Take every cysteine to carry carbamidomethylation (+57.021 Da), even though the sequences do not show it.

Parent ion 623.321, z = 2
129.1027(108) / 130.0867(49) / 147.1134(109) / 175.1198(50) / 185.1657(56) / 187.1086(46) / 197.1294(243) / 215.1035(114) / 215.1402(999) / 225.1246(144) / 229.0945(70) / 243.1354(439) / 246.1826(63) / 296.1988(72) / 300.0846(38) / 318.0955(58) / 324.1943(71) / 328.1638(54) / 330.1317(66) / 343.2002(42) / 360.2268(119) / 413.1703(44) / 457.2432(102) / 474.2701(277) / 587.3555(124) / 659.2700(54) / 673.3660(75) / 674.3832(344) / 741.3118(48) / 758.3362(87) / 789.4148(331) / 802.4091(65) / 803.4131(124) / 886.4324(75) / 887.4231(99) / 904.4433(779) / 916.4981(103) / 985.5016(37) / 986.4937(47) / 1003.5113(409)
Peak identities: 147.1134 (y1 +K) | 246.1826 (y2 +V) | 360.2268 (y3 +N) | 474.2701 (y4 +N) | 587.3555 (y5 +I) | 674.3832 (y6 +S) | 789.4148 (y7 +D) | 904.4433 (y8 +D) | 1003.5113 (y9 +V) | 243.1354 (b2 +EL) | 129.1027 (y1-H2O) | 130.0867 (y1-NH3) | 343.2002 (y3-NH3) | 457.2432 (y4-NH3) | 887.4231 (y8-NH3) | 985.5016 (y9-H2O) | 986.4937 (y9-NH3) | 225.1246 (b2-H2O) | 324.1943 (b3-H2O) | 215.1402 (a2) | 187.1086 (internal VD-CO) | 215.1035 (internal VD) | 229.0945 (internal NN) | 300.0846 (internal DDS-H2O) | 318.0955 (internal DDS) | 328.1638 (internal NNV) | 330.1317 (internal VDD)
Interpretation: ELVDDSINNVK 99%
Cleavages seen: 9 of 10
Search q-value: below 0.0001
Protein: Protein-L-isoaspartate O-methyltransferase (PCMT1, A0A6J2DV60)
Taxon: Zalophus californianus
Precursor neutral mass: 1244.627 Da

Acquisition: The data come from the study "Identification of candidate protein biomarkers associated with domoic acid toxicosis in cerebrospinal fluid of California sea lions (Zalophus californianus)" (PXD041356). organism=Zalophus californianus. Proteomics of cerebrospinal fluid from stranded California sea lions to find candidate biomarkers of domoic acid toxicosis. Animals were grouped as acute toxicosis (n=8), chronic toxicosis (n=19) or no toxicosis (n=13), with 40 post-mortem CSF samples analysed label-free. Conditions of this sample: material: cerebrospinal fluid; setting: stranded animals in rehabilitation, collected post-mortem. Digest: trypsin. Tandem mass spectra were obtained on Orbitrap Fusion Lumos.